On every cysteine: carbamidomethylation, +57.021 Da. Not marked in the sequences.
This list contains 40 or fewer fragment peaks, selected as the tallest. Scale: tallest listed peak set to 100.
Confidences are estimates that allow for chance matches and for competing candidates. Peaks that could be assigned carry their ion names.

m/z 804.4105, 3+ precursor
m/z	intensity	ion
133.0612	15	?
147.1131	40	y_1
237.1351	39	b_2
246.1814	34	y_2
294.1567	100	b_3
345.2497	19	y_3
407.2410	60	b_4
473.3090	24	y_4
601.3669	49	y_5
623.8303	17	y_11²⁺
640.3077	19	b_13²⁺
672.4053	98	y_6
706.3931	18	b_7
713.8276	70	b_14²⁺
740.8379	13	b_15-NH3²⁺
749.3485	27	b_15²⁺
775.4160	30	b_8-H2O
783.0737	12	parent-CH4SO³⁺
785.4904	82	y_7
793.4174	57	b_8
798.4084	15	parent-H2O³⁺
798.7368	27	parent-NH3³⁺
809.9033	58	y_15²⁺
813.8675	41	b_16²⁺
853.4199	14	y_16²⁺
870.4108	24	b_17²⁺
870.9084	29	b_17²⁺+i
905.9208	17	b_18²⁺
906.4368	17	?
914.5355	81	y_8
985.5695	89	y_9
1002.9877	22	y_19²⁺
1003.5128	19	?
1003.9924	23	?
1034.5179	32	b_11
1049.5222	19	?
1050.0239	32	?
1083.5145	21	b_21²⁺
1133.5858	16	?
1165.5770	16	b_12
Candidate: VHGLPTTSPSGMNM[+15.9949]AELAQQVVK, probability 98%
Modified residues: oxidation on M14; Elemental formula: C102H171N29O34S2; Precursor error: +4.6 ppm; Bonds covered: 17 of 22; Source protein: Transcription factor EB (TFEB, P19484); Location: 325-347

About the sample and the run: Species of origin: Homo sapiens. The protease used was trypsin. Fragmentation by HCD.